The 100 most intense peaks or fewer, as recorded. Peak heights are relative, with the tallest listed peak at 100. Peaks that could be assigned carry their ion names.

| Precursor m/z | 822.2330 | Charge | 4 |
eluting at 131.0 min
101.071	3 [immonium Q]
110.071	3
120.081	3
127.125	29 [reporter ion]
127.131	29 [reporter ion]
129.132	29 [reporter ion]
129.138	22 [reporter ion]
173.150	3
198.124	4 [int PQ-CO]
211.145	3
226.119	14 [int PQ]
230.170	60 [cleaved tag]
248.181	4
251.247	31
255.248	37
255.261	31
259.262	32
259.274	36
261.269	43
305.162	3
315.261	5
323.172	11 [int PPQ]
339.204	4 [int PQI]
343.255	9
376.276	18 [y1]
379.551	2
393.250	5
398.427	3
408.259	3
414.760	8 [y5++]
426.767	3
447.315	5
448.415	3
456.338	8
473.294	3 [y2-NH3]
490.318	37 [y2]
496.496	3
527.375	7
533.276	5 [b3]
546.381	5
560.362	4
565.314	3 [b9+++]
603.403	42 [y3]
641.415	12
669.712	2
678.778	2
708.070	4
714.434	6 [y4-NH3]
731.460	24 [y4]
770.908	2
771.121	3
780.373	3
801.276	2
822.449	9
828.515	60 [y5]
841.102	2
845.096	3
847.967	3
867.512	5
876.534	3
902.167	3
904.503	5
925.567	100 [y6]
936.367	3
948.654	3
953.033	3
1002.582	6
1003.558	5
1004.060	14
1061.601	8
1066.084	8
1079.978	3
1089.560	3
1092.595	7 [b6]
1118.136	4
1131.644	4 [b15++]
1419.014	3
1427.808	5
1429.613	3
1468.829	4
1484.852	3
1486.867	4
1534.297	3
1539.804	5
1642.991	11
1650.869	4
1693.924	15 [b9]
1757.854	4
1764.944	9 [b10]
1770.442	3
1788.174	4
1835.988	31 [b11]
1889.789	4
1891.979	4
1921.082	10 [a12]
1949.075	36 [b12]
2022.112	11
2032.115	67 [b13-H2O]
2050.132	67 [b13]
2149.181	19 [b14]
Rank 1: (+229.16)-STDK(+229.16)SDEK(+229.16)DAALTVLVPPQINK(+229.16) (99%)
Mass error: +0.8 ppm
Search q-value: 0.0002
Residues whose order the peaks leave open: S1-D3, K4-D6, E7-D9

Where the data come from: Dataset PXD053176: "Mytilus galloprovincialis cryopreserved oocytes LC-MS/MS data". The sample was taken from Mytilus galloprovincialis. Conditions of this sample: material: oocytes; multiplexed conditions: seawater control, DMSO 1.5 M, ethylene glycol 1.5 M, each cryoprotectant with flash freezing or monitored slow freezing; fraction: 6. Peptides were produced with trypsin as the protease. Instrument: LTQ Orbitrap Elite.